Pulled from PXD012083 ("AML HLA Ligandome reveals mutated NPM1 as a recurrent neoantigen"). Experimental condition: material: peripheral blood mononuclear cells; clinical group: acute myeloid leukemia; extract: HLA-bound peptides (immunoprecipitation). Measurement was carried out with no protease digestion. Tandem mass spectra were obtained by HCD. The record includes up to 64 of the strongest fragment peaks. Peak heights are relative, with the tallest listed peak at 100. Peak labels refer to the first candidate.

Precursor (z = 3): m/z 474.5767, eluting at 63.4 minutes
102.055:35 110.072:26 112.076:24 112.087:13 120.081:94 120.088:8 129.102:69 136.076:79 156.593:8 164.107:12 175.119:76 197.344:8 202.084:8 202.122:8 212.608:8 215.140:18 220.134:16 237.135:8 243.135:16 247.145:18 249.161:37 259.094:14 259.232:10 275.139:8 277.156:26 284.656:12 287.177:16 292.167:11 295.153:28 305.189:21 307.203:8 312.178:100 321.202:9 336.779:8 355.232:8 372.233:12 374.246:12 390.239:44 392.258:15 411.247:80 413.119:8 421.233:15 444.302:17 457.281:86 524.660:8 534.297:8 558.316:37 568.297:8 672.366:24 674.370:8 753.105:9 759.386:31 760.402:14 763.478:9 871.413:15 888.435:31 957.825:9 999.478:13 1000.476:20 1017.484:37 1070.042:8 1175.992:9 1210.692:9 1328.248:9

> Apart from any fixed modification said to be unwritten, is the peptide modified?
No, none to report.

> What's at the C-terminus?
The residue is arginine (R).

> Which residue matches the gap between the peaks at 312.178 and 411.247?
The spacing comes out at 99.069. That corresponds to valine (V), residue mass 99.068.

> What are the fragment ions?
[(175.119, "y1 +R"), (312.178, "y2 +H"), (156.593, "y2(2+)"), (411.247, "y3 +V"), (558.316, "y4 +F"), (672.366, "y5 +N"), (759.386, "y6 +S"), (888.435, "y7 +E"), (1017.484, "y8 +E"), (292.167, "b2 +KY"), (534.297, "b4 +LE"), (295.153, "y2-NH3"), (871.413, "y7-NH3"), (999.478, "y8-H2O"), (275.139, "b2-NH3"), (202.084, "int. SN"), (215.140, "int. LE-CO"), (237.135, "int. VH"), (243.135, "int. LE"), (247.145, "int. FV"), (249.161, "int. YL-CO"), (259.094, "int. EE"), (277.156, "int. YL"), (102.055, "immonium E"), (110.072, "immonium H"), (112.087, "immonium R-NH3"), (120.081, "immonium F"), (136.076, "immonium Y")]

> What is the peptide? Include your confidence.
#1 KYLEESNFVHR | 99%